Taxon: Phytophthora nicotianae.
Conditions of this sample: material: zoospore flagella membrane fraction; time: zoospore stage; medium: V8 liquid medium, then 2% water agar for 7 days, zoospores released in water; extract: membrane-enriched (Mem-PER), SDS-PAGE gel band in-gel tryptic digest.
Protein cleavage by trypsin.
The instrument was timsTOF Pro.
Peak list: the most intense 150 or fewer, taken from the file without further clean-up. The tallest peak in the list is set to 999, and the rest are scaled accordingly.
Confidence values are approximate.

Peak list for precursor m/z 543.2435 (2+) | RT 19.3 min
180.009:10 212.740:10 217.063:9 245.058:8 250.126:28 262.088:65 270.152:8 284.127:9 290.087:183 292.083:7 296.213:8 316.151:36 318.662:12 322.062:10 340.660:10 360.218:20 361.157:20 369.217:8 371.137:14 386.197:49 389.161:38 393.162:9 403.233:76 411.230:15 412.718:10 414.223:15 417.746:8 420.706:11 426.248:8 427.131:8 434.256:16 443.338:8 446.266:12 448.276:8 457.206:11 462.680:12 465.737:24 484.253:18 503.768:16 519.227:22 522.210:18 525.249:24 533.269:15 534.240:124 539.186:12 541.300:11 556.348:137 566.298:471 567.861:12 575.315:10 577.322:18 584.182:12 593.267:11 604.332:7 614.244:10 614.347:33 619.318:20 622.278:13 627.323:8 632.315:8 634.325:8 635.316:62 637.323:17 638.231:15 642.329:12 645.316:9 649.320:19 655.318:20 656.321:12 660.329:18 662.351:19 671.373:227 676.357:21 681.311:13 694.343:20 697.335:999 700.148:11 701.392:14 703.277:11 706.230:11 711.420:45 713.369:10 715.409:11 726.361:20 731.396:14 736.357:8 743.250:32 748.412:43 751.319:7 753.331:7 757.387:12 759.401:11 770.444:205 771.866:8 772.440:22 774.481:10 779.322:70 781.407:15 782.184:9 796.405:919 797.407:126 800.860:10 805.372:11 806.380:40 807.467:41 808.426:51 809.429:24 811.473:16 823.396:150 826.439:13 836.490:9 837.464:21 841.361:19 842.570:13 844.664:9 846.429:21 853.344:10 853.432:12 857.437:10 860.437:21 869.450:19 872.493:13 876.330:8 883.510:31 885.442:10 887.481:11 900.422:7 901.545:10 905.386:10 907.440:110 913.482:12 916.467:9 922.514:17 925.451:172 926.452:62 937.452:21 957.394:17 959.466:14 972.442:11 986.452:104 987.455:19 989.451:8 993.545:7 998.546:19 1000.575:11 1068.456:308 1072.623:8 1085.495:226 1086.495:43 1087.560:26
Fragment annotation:
m/z 697.335: y5
m/z 796.405: y6
m/z 566.298: y4
m/z 925.451: y7
m/z 797.407: y6 isotope
m/z 534.240: p-18(2+)
m/z 907.440: y7-18
m/z 403.233: y3
m/z 262.088: a2
m/z 926.452: y7 isotope
m/z 361.157: a3
m/z 371.137: b3-18
m/z 340.660: y5-17(2+)
Interpretation: C[+57.0215]EVMYLDR (almost certain, 99%)
Elemental formula: C45H72N12O15S2
Calculated mass: 1084.4682 Da
Precursor error: +4.0 ppm
Cleavages seen: 5 of 7
Neutral mass: 1084.472 Da